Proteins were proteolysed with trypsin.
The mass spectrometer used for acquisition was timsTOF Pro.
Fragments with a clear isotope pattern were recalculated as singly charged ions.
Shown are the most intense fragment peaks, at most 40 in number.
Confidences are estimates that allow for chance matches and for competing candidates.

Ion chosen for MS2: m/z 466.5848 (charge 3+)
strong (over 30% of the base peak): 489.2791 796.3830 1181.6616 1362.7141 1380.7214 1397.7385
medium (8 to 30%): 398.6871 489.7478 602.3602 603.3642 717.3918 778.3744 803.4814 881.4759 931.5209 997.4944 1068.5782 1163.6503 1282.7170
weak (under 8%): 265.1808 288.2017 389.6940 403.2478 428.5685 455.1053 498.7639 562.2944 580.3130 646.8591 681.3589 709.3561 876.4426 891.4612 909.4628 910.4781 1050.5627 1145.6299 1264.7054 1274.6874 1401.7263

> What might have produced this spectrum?
* DTLHK[hydroxyisobutyryl]DLSNIR	0.90

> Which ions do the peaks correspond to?
288.2017 is y2 | 389.6940 is b6-H2O++ | 489.2791 is y4 | 489.7478 is b8-H2O++ | 602.3602 is y5 | 681.3589 is b5 | 717.3918 is y6 | 778.3744 is b6-H2O | 796.3830 is b6 | 881.4759 is a7 | 891.4612 is b7-H2O | 909.4628 is b7 | 931.5209 is y7 | 1050.5627 is y8-H2O | 1068.5782 is y8 | 1163.6503 is y9-H2O | 1181.6616 is y9 | 1264.7054 is y10-H2O | 1282.7170 is y10 | 1397.7385 is precursor

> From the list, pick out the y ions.
y2, y4, y5, y6, y7, y8, y9 and y10.

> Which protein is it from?
Immunity-related GTPase family M protein 1 (Irgm1, Q60766), residues 246 to 256; number of other genes with the same peptide: 1.

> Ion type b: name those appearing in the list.
b5, b6 and b7.

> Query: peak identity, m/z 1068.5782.
m/z 1068.5782 is labelled y8, which refers to the last 8 residues (HKDLSNIR), charge 1+.